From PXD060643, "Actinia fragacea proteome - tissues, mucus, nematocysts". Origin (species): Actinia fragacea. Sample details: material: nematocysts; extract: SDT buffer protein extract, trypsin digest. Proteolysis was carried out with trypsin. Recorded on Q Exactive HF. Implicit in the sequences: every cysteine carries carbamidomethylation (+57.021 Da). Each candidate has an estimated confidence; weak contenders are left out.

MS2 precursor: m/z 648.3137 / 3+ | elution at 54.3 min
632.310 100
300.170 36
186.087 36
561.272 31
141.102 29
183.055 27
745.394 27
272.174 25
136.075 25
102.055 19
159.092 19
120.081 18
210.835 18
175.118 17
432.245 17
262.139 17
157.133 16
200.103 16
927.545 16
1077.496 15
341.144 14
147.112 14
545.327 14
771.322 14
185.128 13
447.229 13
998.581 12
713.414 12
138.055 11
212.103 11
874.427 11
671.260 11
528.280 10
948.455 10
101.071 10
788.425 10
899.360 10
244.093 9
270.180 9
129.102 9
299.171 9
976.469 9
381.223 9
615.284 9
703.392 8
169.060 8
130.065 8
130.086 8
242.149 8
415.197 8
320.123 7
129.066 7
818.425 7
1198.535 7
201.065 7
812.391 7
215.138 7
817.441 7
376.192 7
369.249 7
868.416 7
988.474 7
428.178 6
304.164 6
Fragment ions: 102.06 is immonium E, 159.09 is immonium W, 175.12 is y1, 272.17 is a2, 299.17 is internal IAN, 300.17 is b2, 341.14 is internal PNE, 376.19 is y3, 415.20 is internal WLD, 428.18 is internal PNES, 447.23 is y4, 528.28 is b4, 561.27 is y5, 615.28 is y6-NH3, 632.31 is y6, 671.26 is internal PNESNE, 745.39 is y7, 868.42 is b7, 874.43 is y8, 988.47 is y9, 1198.54 is b10
Potential peptides:
- IWLDPNESNEIANANSR, very high, 99%
Modified residues: none | Chemical formula: C82H127N25O30 | Calculated mass: 1941.9181 Da | Intensity explained: 42% | Bonds covered: 11 of 16 | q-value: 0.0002 | Order taken from the database: I1-W2, L3-D4, P5-E7, N15-S16